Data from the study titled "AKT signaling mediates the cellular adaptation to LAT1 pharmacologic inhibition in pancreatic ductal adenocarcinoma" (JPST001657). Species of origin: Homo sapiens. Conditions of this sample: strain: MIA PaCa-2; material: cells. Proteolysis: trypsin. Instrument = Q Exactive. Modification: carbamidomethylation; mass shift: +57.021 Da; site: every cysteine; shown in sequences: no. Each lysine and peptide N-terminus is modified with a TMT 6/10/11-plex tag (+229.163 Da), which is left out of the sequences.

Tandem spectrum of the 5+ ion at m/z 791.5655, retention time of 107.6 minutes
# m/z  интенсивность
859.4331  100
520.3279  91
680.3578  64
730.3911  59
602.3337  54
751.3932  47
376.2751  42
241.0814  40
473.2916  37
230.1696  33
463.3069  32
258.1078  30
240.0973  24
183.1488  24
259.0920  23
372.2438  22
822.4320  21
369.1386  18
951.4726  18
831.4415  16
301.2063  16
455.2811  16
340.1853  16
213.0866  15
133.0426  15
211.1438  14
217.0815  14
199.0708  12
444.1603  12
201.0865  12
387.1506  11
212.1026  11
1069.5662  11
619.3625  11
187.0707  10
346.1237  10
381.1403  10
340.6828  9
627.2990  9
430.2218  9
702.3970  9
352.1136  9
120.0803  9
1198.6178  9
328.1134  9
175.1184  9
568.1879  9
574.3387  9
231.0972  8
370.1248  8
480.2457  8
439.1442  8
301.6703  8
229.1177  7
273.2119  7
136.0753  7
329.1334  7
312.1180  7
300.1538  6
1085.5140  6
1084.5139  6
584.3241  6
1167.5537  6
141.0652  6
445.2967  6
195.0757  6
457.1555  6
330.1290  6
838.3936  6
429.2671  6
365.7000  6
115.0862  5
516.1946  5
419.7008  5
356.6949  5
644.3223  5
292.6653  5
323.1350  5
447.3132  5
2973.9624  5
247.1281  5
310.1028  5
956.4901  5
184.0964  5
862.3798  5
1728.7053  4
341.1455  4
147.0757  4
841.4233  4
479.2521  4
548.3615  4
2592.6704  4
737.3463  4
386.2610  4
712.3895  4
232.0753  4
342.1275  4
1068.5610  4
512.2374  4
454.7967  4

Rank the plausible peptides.
  AATEQEPLEGTEQTLDAEEEQEESEEAACGSK (99%)

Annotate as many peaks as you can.
Imm-C(cam) (133.0426), internal-PL-CO (183.1488), internal-EG (187.0707), internal-ES-H2O (199.0708), internal-AE (201.0865), internal-PL (211.1438), internal-TE-H2O (213.0866), internal-ES (217.0815), internal-LD (229.1177), tag ion (230.1696), internal-TE (231.0972), internal-AC (232.0753), internal-EQ-H2O (240.0973), internal-EE-H2O (241.0814), internal-EQ (258.1078), internal-EE (259.0920), a1 (273.2119), internal-LEG (300.1538), b1 (301.2063), internal-AEE-H2O (312.1180), internal-EES-H2O (328.1134), internal-AEE (330.1290), internal-EPL (340.1853), y4++ (340.6828), internal-EES (346.1237), internal-EQE-H2O (369.1386), b2 (372.2438), y1 (376.2751), internal-EQE (387.1506), a3 (445.2967), b3-H2O (455.2811), y2 (463.3069), b3 (473.2916), internal-EEEQ (516.1946), y3 (520.3279), a4 (574.3387), b4-H2O (584.3241), b4 (602.3337), internal-PLEGTE (627.2990), y4 (680.3578), a5 (702.3970), b5 (730.3911), y5 (751.3932), y6 (822.4320), a6 (831.4415), b6-H2O (841.4233), b6 (859.4331), y7 (951.4726), b7 (956.4901), b8 (1069.5662), y9 (1167.5537), b9 (1198.6178)

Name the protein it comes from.
Activator of basal transcription 1 (ABT1, Q9ULW3), residues 9 to 40.

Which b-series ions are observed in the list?
b1, b2, b3, b4, b5, b6, b7, b8 and b9.

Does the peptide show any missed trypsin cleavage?
Count: 0.